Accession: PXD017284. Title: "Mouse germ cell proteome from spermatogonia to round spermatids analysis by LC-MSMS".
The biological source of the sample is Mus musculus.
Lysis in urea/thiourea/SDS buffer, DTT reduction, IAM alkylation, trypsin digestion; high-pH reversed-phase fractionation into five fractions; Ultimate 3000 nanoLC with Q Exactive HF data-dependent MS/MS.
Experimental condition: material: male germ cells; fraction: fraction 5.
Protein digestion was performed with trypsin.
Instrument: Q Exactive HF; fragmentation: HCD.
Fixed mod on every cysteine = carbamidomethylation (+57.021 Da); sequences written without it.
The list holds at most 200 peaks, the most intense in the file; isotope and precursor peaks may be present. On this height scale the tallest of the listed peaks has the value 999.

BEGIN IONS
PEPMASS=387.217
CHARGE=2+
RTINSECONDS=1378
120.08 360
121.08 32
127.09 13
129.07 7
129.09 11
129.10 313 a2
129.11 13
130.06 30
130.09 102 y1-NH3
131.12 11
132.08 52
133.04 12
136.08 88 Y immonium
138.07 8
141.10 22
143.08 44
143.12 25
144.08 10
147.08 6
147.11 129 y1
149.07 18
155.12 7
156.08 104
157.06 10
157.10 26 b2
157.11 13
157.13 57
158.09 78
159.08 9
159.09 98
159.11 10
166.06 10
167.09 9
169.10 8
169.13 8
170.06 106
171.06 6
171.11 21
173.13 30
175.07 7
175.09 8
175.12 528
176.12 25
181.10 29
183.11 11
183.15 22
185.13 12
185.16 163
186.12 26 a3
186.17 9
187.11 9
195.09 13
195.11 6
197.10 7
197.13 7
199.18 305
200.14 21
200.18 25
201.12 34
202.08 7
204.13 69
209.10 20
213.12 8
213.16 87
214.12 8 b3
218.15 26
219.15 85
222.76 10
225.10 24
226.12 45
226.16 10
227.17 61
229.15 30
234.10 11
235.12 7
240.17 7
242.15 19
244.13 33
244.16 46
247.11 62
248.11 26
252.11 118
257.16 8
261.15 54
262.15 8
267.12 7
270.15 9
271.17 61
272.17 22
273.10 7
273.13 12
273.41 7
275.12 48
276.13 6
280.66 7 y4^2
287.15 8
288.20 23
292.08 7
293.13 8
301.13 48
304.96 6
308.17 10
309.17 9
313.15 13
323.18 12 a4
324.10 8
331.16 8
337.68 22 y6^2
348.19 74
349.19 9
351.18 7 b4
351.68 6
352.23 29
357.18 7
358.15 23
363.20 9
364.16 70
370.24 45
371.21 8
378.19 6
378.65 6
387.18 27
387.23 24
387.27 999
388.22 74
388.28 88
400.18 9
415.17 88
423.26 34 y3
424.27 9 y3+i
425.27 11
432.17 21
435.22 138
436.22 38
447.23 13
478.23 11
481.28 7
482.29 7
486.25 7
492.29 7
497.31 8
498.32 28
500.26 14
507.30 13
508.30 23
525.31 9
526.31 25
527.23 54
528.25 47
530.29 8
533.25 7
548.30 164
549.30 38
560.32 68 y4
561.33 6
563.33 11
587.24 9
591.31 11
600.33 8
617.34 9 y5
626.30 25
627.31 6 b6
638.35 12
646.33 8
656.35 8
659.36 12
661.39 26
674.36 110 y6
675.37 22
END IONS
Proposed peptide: VGGHYLK - weak, 60%